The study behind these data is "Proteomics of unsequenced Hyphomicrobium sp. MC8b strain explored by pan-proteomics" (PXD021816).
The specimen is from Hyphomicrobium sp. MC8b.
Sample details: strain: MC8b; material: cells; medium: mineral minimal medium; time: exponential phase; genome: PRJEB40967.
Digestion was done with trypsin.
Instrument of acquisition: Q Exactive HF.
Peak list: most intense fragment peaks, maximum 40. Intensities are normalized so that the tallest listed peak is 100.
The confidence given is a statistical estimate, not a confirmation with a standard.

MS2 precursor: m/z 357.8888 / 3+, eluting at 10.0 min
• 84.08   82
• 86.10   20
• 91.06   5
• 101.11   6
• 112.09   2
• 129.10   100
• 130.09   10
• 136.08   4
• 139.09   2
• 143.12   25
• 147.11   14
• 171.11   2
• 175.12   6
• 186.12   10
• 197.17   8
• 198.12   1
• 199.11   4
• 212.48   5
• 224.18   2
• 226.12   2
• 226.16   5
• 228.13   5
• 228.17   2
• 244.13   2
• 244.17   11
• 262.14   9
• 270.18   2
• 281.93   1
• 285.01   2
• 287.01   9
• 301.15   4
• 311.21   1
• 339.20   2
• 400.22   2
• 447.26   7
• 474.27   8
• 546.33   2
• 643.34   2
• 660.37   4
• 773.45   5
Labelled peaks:
| m/z | ion |
|---|---|
| 147.11 | y1 +K |
| 262.14 | y2 +D |
| 447.26 | y4 +GK |
| 546.33 | y5 +V |
| 660.37 | y6 +N |
| 773.45 | y7 +L |
| 171.11 | b2 +AV |
| 129.10 | y1-H2O |
| 130.09 | y1-NH3 |
| 244.13 | y2-H2O |
| 643.34 | y6-NH3 |
| 143.12 | a2 |
| 301.15 | GKD internal |
| 400.22 | VGKD internal |
| 84.08 | K-NH3 immonium |
| 86.10 | L/I immonium |
| 101.11 | K immonium |
Candidates:
#1 AVKLNVGKDK [99%]
Theoretical neutral mass: 1070.6448 Da
Precursor error: -0.2 ppm
Backbone bonds with an ion: 7 of 9
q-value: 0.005
Observed mass: 1070.645 Da
Order not shown by the fragments: A1-V2, G7-K8